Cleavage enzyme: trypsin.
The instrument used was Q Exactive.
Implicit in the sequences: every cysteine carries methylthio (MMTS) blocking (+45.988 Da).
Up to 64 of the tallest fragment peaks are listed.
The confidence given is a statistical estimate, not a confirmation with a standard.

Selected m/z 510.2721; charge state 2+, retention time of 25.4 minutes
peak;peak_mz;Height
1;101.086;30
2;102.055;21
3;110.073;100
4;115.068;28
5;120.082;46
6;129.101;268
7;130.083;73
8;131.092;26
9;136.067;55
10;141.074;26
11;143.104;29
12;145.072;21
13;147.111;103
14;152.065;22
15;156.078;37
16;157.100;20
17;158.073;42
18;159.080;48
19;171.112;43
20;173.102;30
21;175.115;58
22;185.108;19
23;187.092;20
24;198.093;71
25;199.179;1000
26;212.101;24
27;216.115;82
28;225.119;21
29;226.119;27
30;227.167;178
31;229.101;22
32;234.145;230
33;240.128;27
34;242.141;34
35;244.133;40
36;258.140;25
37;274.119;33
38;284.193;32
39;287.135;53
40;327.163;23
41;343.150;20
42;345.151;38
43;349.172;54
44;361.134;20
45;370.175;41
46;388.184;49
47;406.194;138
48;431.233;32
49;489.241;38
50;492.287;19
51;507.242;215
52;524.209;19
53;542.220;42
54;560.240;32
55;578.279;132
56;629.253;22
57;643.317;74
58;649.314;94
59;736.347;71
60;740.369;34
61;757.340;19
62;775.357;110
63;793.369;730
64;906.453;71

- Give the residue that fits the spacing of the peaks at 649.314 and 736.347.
  With a residue mass of 87.032, serine (S) matches the gap of 87.033.

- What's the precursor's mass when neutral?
  Subtract 1.00728 from the m/z and multiply the result by 2: 1018.530 Da.

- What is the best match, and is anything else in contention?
  * LIGSAATGDSK [near certain, 99%]

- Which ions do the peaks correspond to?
    147.111 y1
  234.145 y2
  349.172 y3
  406.194 y4
  507.242 y5
  578.279 y6
  649.314 y7
  736.347 y8
  793.369 y9
  906.453 y10
  129.101 y1-H2O
  388.184 y4-H2O
  775.357 y9-H2O
  199.179 a2
  171.112 internal-IG
  287.135 internal-GSAA
  361.134 internal-TGDS

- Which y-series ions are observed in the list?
  y1, y2, y3, y4, y5, y6, y7, y8, y9 and y10.

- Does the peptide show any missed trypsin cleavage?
  Missed sites: 0.

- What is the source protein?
  14-3-3-like protein 16R (P93784), residues 112 to 122 (shared; other genes: 7).

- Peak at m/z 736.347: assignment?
  Assignment for m/z 736.347: y8, i.e. the last 8 residues (SAATGDSK), charge 1+.